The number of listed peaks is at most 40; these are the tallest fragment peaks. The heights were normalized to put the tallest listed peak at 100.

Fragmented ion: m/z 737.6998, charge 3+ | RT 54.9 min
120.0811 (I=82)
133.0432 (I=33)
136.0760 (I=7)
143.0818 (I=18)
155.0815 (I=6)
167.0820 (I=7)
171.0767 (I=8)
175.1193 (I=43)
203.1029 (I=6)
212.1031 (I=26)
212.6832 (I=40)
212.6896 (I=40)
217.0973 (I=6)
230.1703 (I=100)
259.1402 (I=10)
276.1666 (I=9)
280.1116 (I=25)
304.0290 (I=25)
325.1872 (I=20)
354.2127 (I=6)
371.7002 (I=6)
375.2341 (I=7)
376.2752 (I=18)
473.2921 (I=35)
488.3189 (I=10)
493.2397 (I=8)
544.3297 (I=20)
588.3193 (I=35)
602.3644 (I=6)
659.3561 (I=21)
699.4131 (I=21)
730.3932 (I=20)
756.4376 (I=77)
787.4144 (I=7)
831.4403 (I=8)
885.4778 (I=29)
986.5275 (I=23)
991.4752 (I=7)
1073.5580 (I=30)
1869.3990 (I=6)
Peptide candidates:
1. AADK(tmt)DTC(cam)FSTEGPNLVTR [99%]
Mods: a TMT 6/10/11-plex tag on K4 and carbamidomethylation on C7
Error: -2.9 ppm
Intensity explained: 76%
Taxon: Mus musculus
Observed mass: 2210.078 Da
Order not shown by the fragments: D3-D5
Annotated peaks:
- 175.1193: y1
- 276.1666: y2
- 375.2341: y3
- 488.3189: y4
- 602.3644: y5
- 699.4131: y6
- 756.4376: y7
- 885.4778: y8
- 986.5275: y9
- 1073.5580: y10
- 143.0818: b2
- 730.3932: b5
- 831.4403: b6
- 991.4752: b7
- 259.1402: y2-NH3
- 155.0815: int GP
- 212.1031: int PN
- 325.1872: int PNL
- 473.2921: int DK(tmt)
- 544.3297: int ADK(tmt)
- 588.3193: int DK(tmt)D
- 659.3561: int ADK(tmt)D
- 120.0811: immonium F
- 133.0432: immonium C(cam)
- 230.1703: cleaved tag

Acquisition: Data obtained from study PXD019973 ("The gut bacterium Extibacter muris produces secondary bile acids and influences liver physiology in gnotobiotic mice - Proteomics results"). Source species: Mus musculus. Digestion: trypsin. The mass spectrometer was Q Exactive HF.